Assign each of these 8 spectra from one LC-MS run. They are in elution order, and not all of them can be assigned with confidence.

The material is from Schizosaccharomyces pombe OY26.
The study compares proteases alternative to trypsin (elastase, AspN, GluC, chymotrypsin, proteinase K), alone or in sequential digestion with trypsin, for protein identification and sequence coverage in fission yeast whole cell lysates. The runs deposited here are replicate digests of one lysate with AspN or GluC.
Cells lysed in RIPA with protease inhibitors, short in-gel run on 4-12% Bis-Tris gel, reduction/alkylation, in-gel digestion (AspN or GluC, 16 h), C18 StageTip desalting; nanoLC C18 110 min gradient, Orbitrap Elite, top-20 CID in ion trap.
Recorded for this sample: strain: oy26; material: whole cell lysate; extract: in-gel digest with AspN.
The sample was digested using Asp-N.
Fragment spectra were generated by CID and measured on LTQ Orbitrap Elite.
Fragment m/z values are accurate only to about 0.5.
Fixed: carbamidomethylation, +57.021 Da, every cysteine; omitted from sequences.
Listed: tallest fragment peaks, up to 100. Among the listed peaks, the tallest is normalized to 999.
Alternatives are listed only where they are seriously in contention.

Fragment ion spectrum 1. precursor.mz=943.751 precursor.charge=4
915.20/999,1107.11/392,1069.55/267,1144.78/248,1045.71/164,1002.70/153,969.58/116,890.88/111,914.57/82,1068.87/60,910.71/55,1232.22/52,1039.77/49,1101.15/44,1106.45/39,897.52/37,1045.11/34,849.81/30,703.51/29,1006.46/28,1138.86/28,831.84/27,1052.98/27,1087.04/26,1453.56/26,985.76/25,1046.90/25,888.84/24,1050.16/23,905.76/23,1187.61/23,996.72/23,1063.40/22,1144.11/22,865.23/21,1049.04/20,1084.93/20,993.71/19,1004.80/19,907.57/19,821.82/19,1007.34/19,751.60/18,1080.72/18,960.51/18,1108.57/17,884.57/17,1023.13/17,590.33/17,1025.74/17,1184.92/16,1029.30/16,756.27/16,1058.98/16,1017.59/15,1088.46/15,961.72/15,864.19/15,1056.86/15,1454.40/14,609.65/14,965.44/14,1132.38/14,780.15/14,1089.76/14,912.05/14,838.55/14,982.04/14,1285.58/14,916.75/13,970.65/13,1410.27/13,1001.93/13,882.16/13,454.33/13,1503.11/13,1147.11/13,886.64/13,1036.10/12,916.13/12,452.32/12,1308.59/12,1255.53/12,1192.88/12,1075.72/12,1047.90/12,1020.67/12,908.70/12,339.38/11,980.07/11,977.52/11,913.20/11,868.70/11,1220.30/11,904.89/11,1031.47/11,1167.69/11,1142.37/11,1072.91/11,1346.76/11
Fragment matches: {"703.51": "y6", "910.71": "y16(2+)", "1453.56": "y27(2+)", "969.58": "y27(3+)", "1069.55": "b21(2+)"}
First choice: DPKILAEVSENLGAAMVGRSVSSLEEKEKLATRGW picked at isotope +1
Certainty: 0.98

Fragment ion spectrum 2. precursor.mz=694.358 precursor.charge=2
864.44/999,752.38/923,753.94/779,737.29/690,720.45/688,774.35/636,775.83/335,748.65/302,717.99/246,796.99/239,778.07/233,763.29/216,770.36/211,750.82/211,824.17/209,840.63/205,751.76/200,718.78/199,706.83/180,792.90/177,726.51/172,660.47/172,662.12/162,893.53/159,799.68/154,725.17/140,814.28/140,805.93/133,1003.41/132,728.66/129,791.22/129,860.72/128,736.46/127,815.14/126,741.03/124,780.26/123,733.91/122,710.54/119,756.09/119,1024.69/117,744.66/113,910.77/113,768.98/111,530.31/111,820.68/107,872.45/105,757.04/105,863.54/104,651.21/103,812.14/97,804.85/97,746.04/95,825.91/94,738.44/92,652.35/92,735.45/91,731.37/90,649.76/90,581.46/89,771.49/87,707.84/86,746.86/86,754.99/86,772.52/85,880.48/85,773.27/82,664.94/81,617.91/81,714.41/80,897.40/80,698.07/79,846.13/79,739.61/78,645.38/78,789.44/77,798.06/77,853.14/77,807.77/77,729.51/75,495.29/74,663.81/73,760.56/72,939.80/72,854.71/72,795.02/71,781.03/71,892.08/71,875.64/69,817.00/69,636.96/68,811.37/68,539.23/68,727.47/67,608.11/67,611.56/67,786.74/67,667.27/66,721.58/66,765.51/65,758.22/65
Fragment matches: none
First choice: unassigned

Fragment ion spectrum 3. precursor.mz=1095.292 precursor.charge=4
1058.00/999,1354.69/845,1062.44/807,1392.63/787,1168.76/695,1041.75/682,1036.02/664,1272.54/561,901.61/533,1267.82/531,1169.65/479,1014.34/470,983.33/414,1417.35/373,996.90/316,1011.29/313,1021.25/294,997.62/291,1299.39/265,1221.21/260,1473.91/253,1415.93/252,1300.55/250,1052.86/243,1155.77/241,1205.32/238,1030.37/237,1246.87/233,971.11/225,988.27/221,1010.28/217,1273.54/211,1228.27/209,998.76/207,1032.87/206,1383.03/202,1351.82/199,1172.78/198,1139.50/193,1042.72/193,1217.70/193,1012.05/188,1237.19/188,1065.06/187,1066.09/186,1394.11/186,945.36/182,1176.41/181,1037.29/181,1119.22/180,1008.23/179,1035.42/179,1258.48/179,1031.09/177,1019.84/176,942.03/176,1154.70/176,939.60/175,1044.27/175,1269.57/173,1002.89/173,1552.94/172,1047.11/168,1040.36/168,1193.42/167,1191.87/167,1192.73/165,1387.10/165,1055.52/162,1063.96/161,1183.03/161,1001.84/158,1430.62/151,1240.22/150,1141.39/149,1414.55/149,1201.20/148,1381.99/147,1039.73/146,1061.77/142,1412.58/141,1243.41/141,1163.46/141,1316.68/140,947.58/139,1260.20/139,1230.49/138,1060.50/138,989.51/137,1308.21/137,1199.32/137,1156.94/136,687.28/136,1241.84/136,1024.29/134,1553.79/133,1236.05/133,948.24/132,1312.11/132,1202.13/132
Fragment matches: {"1060.50": "y10", "1272.54": "y12 +PD", "1430.62": "y14 +GT", "947.58": "b17(2+)", "996.90": "b18(2+) +V", "1119.22": "b20(2+) +PM[+15.9949]", "1168.76": "b21(2+) +V", "1267.82": "b23(2+) +PT", "1417.35": "b25(2+) +WI", "1473.91": "b26(2+) +I", "1552.94": "b28(2+) +GT", "1354.69": "b37(3+)", "1273.54": "y12+i"}
First choice: DRFVSELYKGLTTNPGDVPM[+15.9949]VPTWIIGTPDGNEHGSYLAL picked at isotope +2
Certainty: 0.45
Runners-up: DRFVSELYKGLTTN[+0.9840]PGDVPM[+15.9949]VPTWIIGTPDGNEHGSYLAL picked at isotope +1, 0.35; DRFVSELYKGLTTNPGDVPM[+15.9949]VPTWIIGTPDGN[+0.9840]EHGSYLAL picked at isotope +1, 0.05
A deamidated peptide is hard to tell from a heavier isotope of the unmodified one.

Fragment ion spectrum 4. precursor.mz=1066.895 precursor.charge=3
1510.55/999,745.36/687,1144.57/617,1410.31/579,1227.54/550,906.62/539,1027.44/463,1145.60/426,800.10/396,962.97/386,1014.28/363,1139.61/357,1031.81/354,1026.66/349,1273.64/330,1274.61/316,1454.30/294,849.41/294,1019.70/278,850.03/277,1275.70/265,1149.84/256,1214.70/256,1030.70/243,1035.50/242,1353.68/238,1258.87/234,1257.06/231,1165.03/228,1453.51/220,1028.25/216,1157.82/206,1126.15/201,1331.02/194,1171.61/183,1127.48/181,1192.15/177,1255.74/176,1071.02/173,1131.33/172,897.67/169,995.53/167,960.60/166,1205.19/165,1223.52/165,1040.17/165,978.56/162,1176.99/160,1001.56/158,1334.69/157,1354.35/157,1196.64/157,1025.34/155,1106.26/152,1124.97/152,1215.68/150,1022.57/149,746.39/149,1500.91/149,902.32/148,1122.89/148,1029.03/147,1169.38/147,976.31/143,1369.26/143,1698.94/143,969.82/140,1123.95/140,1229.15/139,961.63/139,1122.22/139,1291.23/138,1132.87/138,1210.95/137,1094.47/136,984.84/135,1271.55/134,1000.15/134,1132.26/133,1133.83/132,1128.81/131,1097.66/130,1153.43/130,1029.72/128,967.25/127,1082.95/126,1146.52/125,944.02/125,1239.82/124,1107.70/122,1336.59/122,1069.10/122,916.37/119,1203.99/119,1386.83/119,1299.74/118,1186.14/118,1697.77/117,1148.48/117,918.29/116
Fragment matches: {"745.36": "y6", "960.60": "y8 +TN", "1144.57": "y10 +SP", "1273.64": "y11 +E", "1386.83": "y12 +I", "800.10": "y14(2+) +VL", "1205.19": "y21(2+)", "902.32": "b9", "1698.94": "b16", "850.03": "b16(2+)", "906.62": "b17(2+) +L", "962.97": "b18(2+) +I", "1027.44": "b19(2+) +E", "1227.54": "b23(2+)", "1410.31": "b26(2+) +PRI", "1510.55": "b28(2+) +SI", "1071.02": "b20(2+) or y19(2+)", "1353.68": "b25(2+) or b13-H2O", "746.39": "y6+i", "1145.60": "y10+i", "1274.61": "y11+i"}
First choice: DLAAFEAALRPDTN[+0.9840]LVLIESPTNPRISIC picked at isotope +1
Certainty: 0.65
Runners-up: DLAAFEAALRPDTNLVLIESPTNPRISIC picked at isotope +2, 0.25
A deamidated peptide is hard to tell from a heavier isotope of the unmodified one.

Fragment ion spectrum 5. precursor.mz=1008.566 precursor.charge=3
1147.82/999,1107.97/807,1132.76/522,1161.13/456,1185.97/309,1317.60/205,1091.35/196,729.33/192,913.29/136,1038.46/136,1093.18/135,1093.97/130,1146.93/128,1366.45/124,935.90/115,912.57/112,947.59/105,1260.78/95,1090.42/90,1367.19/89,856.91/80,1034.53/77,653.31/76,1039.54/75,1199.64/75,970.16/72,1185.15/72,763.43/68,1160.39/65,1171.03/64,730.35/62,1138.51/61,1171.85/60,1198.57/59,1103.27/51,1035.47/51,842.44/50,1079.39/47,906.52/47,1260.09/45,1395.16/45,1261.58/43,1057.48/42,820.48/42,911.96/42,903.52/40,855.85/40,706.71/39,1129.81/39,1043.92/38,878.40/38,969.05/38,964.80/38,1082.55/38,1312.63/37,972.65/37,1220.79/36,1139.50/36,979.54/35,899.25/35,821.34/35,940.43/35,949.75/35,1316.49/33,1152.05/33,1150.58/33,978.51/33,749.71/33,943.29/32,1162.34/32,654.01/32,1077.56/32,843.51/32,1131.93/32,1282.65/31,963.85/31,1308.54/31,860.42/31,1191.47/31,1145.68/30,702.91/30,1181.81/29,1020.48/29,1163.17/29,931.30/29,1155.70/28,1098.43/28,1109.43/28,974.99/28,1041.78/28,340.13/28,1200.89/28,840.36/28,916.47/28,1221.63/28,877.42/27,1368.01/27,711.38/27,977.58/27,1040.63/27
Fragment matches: {"729.33": "y8", "842.44": "y9 +L", "1038.46": "y11 +PV", "1198.57": "y12 +C", "1199.64": "b11", "1312.63": "b12 +I", "912.57": "b17(2+)", "1090.42": "b20(2+) +CPV", "1146.93": "b21(2+) +L", "1366.45": "b25(2+)", "730.35": "y8+i", "843.51": "y9+i", "1039.54": "y11+i"}
First choice: DKAVATRKLSEIVLDALCPVLPELVGGSA picked at isotope +2
Certainty: 0.99

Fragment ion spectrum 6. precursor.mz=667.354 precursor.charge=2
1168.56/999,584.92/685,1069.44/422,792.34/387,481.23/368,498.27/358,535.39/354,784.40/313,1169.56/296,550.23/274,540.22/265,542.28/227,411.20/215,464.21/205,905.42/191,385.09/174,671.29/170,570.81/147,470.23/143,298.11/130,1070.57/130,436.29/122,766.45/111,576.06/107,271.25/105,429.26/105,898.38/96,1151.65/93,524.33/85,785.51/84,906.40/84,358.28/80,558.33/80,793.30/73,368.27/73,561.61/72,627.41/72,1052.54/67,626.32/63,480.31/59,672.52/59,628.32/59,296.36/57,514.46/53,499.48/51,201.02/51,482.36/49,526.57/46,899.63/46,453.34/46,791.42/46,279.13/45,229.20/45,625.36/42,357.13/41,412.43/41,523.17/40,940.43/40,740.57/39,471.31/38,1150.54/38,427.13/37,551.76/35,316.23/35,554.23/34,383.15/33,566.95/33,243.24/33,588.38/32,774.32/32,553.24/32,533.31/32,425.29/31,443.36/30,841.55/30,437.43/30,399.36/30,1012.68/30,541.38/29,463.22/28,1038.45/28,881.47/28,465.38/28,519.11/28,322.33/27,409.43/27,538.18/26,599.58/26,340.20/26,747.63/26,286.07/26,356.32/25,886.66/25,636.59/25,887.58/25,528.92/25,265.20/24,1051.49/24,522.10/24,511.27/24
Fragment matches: {"265.20": "y2 +VF", "436.29": "y4 +NG", "550.23": "y5 +N", "792.34": "y7 +EL", "905.42": "y8 +L", "229.20": "b2 +DI", "316.23": "b3 +S", "429.26": "b4 +I", "542.28": "b5 +L", "671.29": "b6 +E", "784.40": "b7 +L", "898.38": "b8 +N", "1069.44": "b10 +NG", "1168.56": "b11 +V", "774.32": "y7-H2O", "298.11": "b3-H2O", "411.20": "b4-H2O", "524.33": "b5-H2O", "766.45": "b7-H2O", "881.47": "b8-NH3", "1051.49": "b10-H2O", "1052.54": "b10-NH3", "1150.54": "b11-H2O", "1151.65": "b11-NH3", "201.02": "a2", "437.43": "y4+i", "785.51": "b7+i", "793.30": "y7+i", "906.40": "y8+i", "1070.57": "b10+i", "1169.56": "b11+i"}
First choice: DISILELNNGVF
Certainty: 0.99

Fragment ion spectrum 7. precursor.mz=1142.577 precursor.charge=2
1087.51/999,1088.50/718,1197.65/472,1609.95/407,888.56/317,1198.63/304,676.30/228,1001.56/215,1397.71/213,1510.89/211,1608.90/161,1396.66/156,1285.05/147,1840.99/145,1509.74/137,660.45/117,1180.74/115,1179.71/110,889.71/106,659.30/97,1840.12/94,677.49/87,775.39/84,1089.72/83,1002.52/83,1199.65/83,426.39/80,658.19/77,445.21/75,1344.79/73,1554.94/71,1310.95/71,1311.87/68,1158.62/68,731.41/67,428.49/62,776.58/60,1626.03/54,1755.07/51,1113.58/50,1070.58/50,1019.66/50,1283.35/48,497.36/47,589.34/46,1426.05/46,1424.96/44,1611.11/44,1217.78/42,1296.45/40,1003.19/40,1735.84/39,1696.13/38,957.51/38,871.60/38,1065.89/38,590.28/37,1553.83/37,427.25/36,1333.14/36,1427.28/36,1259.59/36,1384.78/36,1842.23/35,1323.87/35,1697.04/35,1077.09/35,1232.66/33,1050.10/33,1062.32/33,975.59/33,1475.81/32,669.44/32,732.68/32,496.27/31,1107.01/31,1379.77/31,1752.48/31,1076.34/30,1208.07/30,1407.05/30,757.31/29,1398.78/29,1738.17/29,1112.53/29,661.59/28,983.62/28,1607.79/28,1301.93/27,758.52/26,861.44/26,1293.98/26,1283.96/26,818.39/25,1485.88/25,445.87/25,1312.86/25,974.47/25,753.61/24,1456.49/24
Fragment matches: {"445.21": "y4", "589.34": "y6 +GS", "676.30": "y7 +S", "775.39": "y8 +V", "888.56": "y9 +L", "1001.56": "y10 +I", "1197.65": "y12 +PV", "1553.83": "y15 +ENL", "426.39": "b5", "497.36": "b6 +A", "660.45": "b7 +Y", "731.41": "b8 +A", "974.47": "b10 +EN", "1087.51": "b11 +L", "1396.66": "b14 +PVI", "1509.74": "b15 +L", "1608.90": "b16 +V", "1840.12": "b19 +SGS", "659.30": "y7-NH3", "757.31": "y8-H2O", "983.62": "y10-H2O", "1179.71": "y12-H2O", "1180.74": "y12-NH3", "1607.79": "y16-NH3", "1840.99": "y18-H2O", "957.51": "b10-NH3", "1070.58": "b11-NH3", "1379.77": "b14-NH3", "1735.84": "b18-NH3", "661.59": "b7+i", "677.49": "y7+i", "889.71": "y9+i", "1002.52": "y10+i", "1088.50": "b11+i", "1198.63": "y12+i"}
First choice: [+26.0157]-DGIGGAYAENLPVILVSGSPNTN
Certainty: 0.85

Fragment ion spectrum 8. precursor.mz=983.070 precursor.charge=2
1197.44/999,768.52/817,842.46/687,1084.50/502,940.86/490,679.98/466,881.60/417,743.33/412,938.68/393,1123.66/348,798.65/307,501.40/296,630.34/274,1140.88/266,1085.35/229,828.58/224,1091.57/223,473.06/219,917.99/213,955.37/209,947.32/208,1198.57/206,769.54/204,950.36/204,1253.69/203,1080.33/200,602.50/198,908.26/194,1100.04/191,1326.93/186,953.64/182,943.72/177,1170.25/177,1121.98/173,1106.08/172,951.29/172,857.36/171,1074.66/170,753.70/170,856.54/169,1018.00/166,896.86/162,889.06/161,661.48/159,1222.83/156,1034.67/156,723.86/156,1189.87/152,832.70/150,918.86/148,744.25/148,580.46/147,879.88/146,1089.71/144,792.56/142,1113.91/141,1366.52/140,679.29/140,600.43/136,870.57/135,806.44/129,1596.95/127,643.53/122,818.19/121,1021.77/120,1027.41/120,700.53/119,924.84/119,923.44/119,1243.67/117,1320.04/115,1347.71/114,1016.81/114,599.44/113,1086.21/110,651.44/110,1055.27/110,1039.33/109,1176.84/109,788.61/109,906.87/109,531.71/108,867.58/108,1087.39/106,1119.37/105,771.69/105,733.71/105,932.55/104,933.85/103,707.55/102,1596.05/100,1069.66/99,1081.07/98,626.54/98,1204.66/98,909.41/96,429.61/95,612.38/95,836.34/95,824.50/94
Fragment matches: {"501.40": "y5", "600.43": "y6 +V", "768.52": "y8 +PA", "881.60": "y9 +L", "1123.66": "y11 +EL", "1222.83": "y12 +V", "1596.05": "y15 +PYL", "798.65": "y15(2+)", "630.34": "b5", "743.33": "b6 +L", "842.46": "b7 +V", "1084.50": "b9 +EL", "938.68": "b17(2+)", "824.50": "b7-H2O", "1347.71": "b12-H2O", "744.25": "b6+i", "769.54": "y8+i", "1085.35": "b9+i"}
First choice: [+26.0157]-DVEPYLVELLPAVIAKVA
Certainty: 0.90